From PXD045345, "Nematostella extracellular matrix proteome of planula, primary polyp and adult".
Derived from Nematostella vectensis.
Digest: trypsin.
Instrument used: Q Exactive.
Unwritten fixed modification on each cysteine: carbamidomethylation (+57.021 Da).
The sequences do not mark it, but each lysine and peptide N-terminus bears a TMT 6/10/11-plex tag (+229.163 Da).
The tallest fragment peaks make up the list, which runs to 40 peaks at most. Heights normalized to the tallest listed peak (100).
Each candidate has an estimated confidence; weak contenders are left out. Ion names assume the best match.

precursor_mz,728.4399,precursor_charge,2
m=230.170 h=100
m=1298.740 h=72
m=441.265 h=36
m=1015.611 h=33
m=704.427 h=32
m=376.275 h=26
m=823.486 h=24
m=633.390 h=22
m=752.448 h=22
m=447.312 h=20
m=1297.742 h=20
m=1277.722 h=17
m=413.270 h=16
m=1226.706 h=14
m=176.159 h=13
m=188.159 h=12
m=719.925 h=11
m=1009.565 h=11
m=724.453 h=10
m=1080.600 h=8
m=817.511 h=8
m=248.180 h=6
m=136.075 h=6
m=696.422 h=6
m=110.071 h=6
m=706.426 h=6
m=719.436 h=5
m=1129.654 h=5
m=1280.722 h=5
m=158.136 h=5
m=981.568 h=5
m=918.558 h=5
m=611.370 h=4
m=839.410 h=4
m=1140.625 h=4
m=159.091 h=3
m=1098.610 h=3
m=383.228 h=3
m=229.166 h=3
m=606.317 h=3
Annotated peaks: 159.09 is imm(W), 230.17 is cleaved tag, 376.28 is y1, 383.23 is PTIA internal, 413.27 is a2, 441.27 is b2, 447.31 is y2, 633.39 is y3, 704.43 is y4, 719.44 is prec-H2O++, 719.93 is prec-NH3++, 724.45 is a5, 752.45 is b5, 817.51 is y5, 823.49 is b6, 918.56 is y6, 981.57 is a7, 1009.57 is b7, 1015.61 is y7, 1080.60 is b8, 1129.65 is y8
Candidate: PNPTIAWAK
Estimated probability: 99%
Modifications: only the fixed ones
Formula: C63[13C]8H112N14[15N]2O16
Calculated mass: 1454.8651 Da
Mass error: +0.1 ppm
Intensity explained: 66%
Backbone bonds with an ion: 8 of 8
From protein: Cell adhesion molecule-related/down-regulated by oncogenes (V9GVF2)
Location: 385-393
Precursor neutral mass: 1454.865 Da
Residues the ladder does not order: none